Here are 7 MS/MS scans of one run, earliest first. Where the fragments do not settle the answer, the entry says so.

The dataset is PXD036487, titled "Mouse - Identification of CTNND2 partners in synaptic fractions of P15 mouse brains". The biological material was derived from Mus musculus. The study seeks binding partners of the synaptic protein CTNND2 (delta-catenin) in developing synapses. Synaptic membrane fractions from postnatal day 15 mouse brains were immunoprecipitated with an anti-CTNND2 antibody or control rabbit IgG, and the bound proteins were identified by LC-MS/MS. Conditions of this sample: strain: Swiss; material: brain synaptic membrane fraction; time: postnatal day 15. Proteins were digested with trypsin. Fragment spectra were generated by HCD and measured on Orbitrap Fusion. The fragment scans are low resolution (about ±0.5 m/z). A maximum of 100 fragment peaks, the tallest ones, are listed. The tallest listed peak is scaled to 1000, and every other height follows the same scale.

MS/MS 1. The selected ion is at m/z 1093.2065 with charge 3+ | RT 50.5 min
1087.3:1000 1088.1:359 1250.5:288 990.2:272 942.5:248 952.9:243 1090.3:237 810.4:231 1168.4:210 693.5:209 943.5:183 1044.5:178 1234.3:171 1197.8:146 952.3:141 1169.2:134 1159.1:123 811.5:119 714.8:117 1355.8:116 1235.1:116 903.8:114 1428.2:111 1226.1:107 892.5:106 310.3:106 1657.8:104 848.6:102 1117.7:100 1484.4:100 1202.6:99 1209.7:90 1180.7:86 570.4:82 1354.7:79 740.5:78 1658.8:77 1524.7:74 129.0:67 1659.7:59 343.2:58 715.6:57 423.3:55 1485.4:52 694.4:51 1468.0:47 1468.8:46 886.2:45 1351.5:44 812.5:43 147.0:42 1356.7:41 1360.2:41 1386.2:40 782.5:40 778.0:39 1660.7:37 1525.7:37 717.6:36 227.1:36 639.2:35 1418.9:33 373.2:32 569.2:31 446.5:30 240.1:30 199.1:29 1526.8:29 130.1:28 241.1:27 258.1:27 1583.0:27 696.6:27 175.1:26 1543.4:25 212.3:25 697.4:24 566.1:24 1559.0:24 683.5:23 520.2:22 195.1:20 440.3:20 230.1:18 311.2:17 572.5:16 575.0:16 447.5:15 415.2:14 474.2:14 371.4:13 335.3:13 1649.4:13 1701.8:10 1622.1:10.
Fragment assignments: 147.0 y1 +K | 310.3 y2 +Y | 570.4 y4 +FI | 942.5 y7 +PQF | 1180.7 y9 +HT | 1234.3 y21^2 | 903.8 y24^3 +AAV | 1468.0 y26^2 +PE | 343.2 b3 +VSR | 440.3 b4 +P | 569.2 b5 +E | 810.4 b8 +AAV | 740.5 b14^2 | 848.6 b16^2 +SE | 1117.7 b21^2 | 1168.4 b22^2 +T | 952.3 b26^3 | 1484.4 b27^2 +I | 1044.5 b28^3 +Y | 129.0 y1-18 | 693.5 b7-18 | 1159.1 b22-18^2 | 1087.3 precursor-18^3 | 811.5 b8+i | 943.5 y7+i
Peptide: VSRPEAAVPGYQHSSESVNTHTPQFFIYK as its M+1 isotope
Conf.: moderate, 65%
Other possibilities: VSRPEAAVPGYQHSSESVN[+0.9840]THTPQFFIYK - very low, 10%; VSRPEAAVPGYQHSSESVNTHTPQ[+0.9840]FFIYK - very low, 5%

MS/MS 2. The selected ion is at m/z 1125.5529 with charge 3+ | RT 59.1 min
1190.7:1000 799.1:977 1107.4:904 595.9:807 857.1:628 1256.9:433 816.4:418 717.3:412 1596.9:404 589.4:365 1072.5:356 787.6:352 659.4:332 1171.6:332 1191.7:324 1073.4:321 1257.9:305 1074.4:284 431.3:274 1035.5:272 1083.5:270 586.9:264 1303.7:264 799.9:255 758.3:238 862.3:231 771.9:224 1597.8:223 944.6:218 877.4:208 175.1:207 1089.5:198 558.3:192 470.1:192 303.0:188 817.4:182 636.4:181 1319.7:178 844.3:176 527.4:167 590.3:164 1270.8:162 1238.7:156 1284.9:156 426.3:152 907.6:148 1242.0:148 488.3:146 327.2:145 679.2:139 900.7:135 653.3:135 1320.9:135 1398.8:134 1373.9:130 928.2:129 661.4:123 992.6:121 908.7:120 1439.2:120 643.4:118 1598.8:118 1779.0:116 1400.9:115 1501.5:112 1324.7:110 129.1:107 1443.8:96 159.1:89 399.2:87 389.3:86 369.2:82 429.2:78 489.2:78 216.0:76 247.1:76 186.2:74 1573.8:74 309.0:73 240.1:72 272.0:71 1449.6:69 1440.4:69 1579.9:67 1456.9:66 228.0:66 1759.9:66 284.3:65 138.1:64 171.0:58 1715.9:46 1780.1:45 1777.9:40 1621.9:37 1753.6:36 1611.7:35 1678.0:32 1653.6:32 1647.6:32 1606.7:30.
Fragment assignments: 175.1 y1 +R | 303.0 y2 +Q | 431.3 y3 +Q | 216.0 y3^2 | 589.4 y5 +GT | 717.3 y6 +Q | 816.4 y7 +V | 944.6 y8 +Q | 1072.5 y9 +Q | 1171.6 y10 +V | 1398.8 y12 +QV | 1596.9 y14 +PT | 799.1 y14^2 | 877.4 y16^2 +GV | 1035.5 y19^2 +SQT | 1256.9 y24^2 | 1443.8 y28^2 | 159.1 b2 +AS | 389.3 b4 +ET | 488.3 b5 +V | 862.3 b9 | 1621.9 b17 | 1777.9 b19 +GV | 1579.9 y14-17 | 1678.0 y15-18 | 470.1 b5-18 | 844.3 b9-18 | 1270.8 y11 or b26-18^2 | 590.3 y5+i | 817.4 y7+i | 1597.8 y14+i
Peptide: ASETVSEASPSSTASQTGVPTQVVQQVQGTQQR as its M+1 isotope
Conf.: high, 85%
Calculated monoisotopic mass: 3372.6393 Da
Order taken from the database: A1-S2, E3-T4, S6-S9, P10-A14, S15-T17, G18-V19, P20-T21, Q22-V23, G29-T30

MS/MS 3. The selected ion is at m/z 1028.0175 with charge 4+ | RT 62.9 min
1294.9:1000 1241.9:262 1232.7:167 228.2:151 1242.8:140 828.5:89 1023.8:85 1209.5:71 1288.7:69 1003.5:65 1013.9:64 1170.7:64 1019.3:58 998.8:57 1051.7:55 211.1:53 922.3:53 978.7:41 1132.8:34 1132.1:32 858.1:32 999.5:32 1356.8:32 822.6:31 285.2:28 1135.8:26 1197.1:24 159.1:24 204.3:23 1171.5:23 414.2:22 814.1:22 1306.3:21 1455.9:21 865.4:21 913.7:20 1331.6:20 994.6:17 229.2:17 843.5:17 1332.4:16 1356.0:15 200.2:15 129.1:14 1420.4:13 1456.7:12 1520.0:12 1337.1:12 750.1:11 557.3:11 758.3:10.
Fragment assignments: 204.3 y2 +GK | 843.5 y8 | 858.1 y17^2 | 922.3 y18^2 +Q | 978.7 y19^2 +I | 1135.8 y22^2 +DQA | 1241.9 y24^2 +PD | 1455.9 y28^2 | 1132.1 y32^3 | 228.2 b2 +VQ | 285.2 b3 +G | 414.2 b4 +E | 828.5 b8 | 814.1 b15^2 | 211.1 b2-17 | 1232.7 y35^3 or y24-18^2
Peptide: VQGEADDLEIKAQTQPDDQAIQAGSTQGLQEGVLVRDGK as its M+1 isotope
Conf.: very high, 98%
Calculated monoisotopic mass: 4107.0356 Da
Protein: A-kinase anchor protein 5 (Akap5, D3YVF0)
Location: 147-185
Taxon: Mus musculus
Order taken from the database: V1-Q2, A5-D7, E9-K11, A12-Q15, P16-D17, D18-A20, A23-E31, G32-D37, G38-K39

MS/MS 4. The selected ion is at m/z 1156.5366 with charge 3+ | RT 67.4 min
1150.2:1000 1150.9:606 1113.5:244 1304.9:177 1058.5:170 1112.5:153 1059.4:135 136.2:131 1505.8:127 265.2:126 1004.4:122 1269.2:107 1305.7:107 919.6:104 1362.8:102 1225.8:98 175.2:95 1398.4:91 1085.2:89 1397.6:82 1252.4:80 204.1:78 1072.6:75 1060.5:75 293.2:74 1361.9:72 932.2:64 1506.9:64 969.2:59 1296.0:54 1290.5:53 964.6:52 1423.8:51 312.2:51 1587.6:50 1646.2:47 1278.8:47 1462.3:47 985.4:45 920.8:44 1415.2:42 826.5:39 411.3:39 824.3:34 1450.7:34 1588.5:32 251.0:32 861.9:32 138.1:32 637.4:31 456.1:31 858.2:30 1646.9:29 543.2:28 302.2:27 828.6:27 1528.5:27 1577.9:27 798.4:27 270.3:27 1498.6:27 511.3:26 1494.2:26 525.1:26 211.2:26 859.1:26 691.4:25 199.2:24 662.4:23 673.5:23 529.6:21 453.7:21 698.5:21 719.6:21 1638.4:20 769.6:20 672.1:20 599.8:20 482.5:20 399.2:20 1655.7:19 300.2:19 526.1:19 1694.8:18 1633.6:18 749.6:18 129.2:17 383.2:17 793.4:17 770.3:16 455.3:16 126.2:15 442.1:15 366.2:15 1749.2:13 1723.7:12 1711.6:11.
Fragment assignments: 175.2 y1 +R | 312.2 y2 +H | 411.3 y3 +V | 698.5 y6 +MGV | 826.5 y7 +Q | 1362.8 y24^2 | 1398.4 y25^2 +A | 1004.4 y27^3 +SE | 1113.5 y29^3 +YY | 293.2 b2 +EY | 456.1 b3 +Y | 543.2 b4 +S | 672.1 b5 +E | 858.2 b7 +AD | 1252.4 b22^2 | 1450.7 b25^2 +HQM | 265.2 a2 | 1150.2 precursor-18^3 | 136.2 imm(Y)
Peptide: EYYSEADASHCIQQILEAVLHCHQMGVVHR as its M+1 isotope
Conf.: low, 45%
Other possibilities: EYYSEADASHCIQ[+0.9840]QILEAVLHCHQMGVVHR - low, 45%
A deamidated peptide is hard to tell from a heavier isotope of the unmodified one.

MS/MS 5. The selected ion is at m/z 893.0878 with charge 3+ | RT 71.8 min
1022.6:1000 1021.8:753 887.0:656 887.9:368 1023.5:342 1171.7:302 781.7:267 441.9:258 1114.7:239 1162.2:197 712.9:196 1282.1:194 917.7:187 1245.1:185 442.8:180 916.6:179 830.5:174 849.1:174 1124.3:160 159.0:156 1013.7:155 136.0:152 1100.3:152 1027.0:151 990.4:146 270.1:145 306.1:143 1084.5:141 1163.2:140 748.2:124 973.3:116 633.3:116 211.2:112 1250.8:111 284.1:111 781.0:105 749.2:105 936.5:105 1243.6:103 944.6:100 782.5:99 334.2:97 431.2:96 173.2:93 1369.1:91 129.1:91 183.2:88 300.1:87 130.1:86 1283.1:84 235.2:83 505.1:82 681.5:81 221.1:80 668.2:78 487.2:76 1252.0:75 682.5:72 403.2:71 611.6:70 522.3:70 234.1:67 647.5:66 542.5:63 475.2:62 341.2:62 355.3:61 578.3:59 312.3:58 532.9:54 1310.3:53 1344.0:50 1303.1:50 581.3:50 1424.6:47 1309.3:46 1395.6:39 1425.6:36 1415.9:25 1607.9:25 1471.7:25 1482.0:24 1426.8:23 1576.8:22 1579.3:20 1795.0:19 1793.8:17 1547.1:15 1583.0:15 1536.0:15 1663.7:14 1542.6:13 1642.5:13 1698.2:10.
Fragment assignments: 581.3 y5 | 1100.3 y9 | 849.1 y15^2 | 917.7 y16^2 +H | 1022.6 y18^2 +PI | 1171.7 y21^2 +NGQ | 334.2 b2 +WF | 505.1 b4 +NG | 633.3 b5 +Q | 647.5 b11^2 | 1576.8 b14 +SPV | 1252.0 b22^2 | 1013.7 y18-18^2 | 431.2 b3-17 | 487.2 b4-18 | 830.5 b15-18^2 | 306.1 a2 | 887.0 precursor-18^3 | 159.0 imm(W)
Peptide: WFNGQPIHAELSPVTDFREACCR as its M+1 isotope
Conf.: very high, 99%
Calculated monoisotopic mass: 2675.2373 Da
Protein: Splicing factor U2AF 35 kDa subunit (U2af1, Q9D883)
Location: 134-156
Taxon: Mus musculus
Order taken from the database: W1-F2, N3-G4, P6-I7, A9-L11, S12-V14, T15-R18, E19-C22

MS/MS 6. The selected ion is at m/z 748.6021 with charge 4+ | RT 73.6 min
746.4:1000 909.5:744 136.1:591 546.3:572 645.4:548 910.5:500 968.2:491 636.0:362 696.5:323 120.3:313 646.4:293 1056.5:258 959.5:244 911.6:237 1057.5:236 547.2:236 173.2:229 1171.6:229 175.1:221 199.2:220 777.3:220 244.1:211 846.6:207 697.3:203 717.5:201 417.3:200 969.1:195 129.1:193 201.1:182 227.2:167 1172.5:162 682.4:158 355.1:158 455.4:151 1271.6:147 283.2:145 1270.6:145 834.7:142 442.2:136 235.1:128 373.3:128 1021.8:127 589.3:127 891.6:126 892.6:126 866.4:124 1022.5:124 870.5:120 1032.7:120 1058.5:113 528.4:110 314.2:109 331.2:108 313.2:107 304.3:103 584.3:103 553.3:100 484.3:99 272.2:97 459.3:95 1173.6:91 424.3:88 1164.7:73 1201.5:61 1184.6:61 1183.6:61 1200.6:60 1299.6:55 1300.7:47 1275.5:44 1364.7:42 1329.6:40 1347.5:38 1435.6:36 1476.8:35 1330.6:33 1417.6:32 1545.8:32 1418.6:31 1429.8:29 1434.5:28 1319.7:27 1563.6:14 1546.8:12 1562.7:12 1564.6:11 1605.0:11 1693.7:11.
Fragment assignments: 175.1 y1 +R | 304.3 y2 +E | 417.3 y3 +L | 546.3 y4 +E | 645.4 y5 +V | 746.4 y6 +T | 909.5 y7 +Y | 455.4 y7^2 | 1056.5 y8 +F | 1171.6 y9 +D | 1299.6 y10 +Q | 244.1 b2 +QD | 331.2 b3 +S | 459.3 b4 +Q | 682.4 b12^2 | 1562.7 b14 +AQ | 846.6 b15^2 +E | 968.2 b17^2 +QD | 891.6 y7-18 | 589.3 b5-17 | 1275.5 b11-17 | 1417.6 b13-17 | 1545.8 b14-17 | 1032.7 b18-18^2 | 120.3 imm(F) | 136.1 imm(Y) | 547.2 y4+i | 646.4 y5+i | 1172.5 y9+i | 1300.7 y10+i | 1418.6 b13-17+i | 1546.8 b14-17+i | 1563.6 b14+i
Peptide: QDSQFEFKGPQAAQEQDFYTVELER as its M+1 isotope
Conf.: very high, 99%
Calculated monoisotopic mass: 2989.3730 Da
Protein: Membrane-associated guanylate kinase, WW and PDZ domain-containing protein 1 (Magi1, Q6RHR9)
Location: 1113-1137
Taxon: Mus musculus
Order taken from the database: Q1-D2, F5-A12, A13-Q14

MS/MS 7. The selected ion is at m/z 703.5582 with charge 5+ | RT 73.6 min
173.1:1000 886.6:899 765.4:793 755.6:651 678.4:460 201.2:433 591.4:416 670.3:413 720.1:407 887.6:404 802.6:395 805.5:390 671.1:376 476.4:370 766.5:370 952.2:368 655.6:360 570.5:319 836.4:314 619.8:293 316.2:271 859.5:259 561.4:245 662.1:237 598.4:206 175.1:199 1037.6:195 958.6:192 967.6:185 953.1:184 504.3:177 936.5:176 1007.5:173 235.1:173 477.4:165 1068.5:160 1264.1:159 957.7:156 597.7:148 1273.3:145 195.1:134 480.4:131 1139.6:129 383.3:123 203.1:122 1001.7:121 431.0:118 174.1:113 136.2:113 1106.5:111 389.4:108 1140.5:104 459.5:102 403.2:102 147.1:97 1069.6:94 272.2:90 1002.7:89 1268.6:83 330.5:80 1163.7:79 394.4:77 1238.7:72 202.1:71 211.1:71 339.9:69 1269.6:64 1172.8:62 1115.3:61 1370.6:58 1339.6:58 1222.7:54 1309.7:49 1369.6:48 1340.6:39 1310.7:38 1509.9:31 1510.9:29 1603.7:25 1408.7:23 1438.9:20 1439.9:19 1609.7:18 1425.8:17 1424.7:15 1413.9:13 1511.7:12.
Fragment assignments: 175.1 y1 +R | 389.4 y3 +TL | 195.1 y3^2 | 476.4 y4 +S | 591.4 y5 +D | 678.4 y6 +S | 339.9 y6^2 | 765.4 y7 +S | 383.3 y7^2 | 836.4 y8 +A | 967.6 y9 +M | 1068.5 y10 +T | 1268.6 y12 +SI | 1369.6 y13 +T | 802.6 y15^2 +PH | 886.6 y17^2 +PA | 952.2 y18^2 +M | 1001.7 y19^2 +V | 1172.8 y23^2 | 201.2 b2 +TV | 316.2 b3 +D | 1339.6 b13 | 670.3 b13^2 | 1438.9 b14 +V | 720.1 b14^2 | 1509.9 b15 +A | 755.6 b15^2 | 173.1 a2 | 766.5 y7+i | 1069.6 y10+i | 1269.6 y12+i | 1340.6 b13+i | 1439.9 b14+i | 1510.9 b15+i
Peptide: TVDPSDSRVPLTAVAVMPAPHTSITMASSDSTLR as its M+3 isotope
Conf.: very high, 98%
Calculated monoisotopic mass: 3509.7494 Da
Protein: WD repeat-containing protein 81 (Wdr81, Q5ND34)
Location: 1725-1758
Taxon: Mus musculus
Order taken from the database: T1-V2, P4-L11, T12-A13, P18-A19, P20-H21, S23-I24, T32-L33